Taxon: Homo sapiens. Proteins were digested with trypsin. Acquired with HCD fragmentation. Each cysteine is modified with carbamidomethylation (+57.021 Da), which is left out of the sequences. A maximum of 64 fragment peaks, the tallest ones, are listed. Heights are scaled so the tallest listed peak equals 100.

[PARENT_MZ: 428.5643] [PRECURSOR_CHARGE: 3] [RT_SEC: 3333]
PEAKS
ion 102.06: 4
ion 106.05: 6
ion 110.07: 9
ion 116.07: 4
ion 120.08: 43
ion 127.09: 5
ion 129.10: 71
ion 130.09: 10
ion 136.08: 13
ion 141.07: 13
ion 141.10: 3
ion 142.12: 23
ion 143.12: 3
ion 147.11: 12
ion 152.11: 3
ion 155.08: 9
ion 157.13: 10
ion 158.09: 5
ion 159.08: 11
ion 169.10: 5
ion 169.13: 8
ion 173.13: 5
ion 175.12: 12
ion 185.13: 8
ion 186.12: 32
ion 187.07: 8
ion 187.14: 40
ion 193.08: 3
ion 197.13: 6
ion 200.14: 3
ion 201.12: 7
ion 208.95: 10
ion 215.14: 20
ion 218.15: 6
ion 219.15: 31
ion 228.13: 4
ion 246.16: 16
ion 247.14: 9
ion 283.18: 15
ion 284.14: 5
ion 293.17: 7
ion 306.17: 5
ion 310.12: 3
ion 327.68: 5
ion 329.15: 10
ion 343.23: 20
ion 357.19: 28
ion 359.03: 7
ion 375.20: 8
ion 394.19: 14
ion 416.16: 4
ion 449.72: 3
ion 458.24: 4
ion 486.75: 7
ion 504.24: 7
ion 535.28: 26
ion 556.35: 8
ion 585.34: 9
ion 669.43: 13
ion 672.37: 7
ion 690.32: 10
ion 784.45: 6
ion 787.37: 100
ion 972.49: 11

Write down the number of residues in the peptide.
11 residues in total.

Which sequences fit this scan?
ITPGKPWEEAR
Probability: 99%

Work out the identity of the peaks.
175.12	y1
246.16	y2
375.20	y3
504.24	y4
690.32	y5
787.37	y6
394.19	y6++
458.24	y7++
972.49	y8
486.75	y8++
535.28	y9++
215.14	b2
158.09	y1-NH3
357.19	y3-H2O
449.72	y7-NH3++
197.13	b2-H2O
187.14	a2
283.18	internal-PGK
102.06	imm E

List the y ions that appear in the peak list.
y1, y2, y3, y4, y5, y6, y7, y8 and y9.

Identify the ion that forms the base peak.
m/z 787.37 is labelled y6, which refers to the last 6 residues (PWEEAR), charge 1+.

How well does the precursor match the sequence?
Using the theoretical m/z of 428.5629, one obtains an error of +3.2 ppm.